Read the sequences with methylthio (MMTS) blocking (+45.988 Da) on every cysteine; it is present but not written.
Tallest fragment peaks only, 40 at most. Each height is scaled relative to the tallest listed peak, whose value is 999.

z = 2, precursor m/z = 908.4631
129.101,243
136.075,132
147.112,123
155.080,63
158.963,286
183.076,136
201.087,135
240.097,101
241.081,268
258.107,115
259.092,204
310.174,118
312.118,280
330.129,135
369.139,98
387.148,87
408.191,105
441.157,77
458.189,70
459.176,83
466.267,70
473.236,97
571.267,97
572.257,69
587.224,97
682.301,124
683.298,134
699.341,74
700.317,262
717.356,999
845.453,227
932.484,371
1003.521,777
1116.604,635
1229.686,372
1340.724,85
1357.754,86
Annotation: y1 = 147.112 | y2 = 310.174 | y3 = 473.236 | y5 = 717.356 | y6 = 845.453 | y7 = 932.484 | y8 = 1003.521 | y9 = 1116.604 | y10 = 1229.686 | y11 = 1357.754 | b2 = 201.087 | b3 = 330.129 | b4 = 459.176 | b5 = 587.224 | b6 = 700.317 | y1-H2O = 129.101 | y11-NH3 = 1340.724 | b2-H2O = 183.076 | b3-H2O = 312.118 | b4-H2O = 441.157 | b6-H2O = 682.301 | internal-EQ-H2O = 240.097 | internal-EE-H2O = 241.081 | internal-EQ = 258.107 | internal-EE = 259.092 | internal-EEQ-H2O = 369.139 | internal-EEQ = 387.148 | internal-PFY = 408.191 | internal-AEEQ = 458.189 | Y immonium = 136.075
Proposed peptide: EAEEQLIASKPFYYK, probability 0.99
Calculated mass: 1814.9091 Da; Precursor error: +1.4 ppm; Intensity explained: 89%; Bonds covered: 12 of 14; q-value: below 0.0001; Species: Saccharomyces cerevisiae; Neutral mass: 1814.912 Da

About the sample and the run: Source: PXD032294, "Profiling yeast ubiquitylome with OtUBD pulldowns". Origin (species): Saccharomyces cerevisiae. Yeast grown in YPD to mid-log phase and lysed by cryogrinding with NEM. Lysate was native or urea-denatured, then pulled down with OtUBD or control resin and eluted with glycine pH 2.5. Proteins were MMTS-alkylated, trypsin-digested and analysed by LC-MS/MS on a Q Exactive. Recorded for this sample: material: whole cell lysate, affinity pulldown eluate; medium: YPD; time: mid-exponential phase. Proteolysis: trypsin. The spectra were recorded on Q Exactive.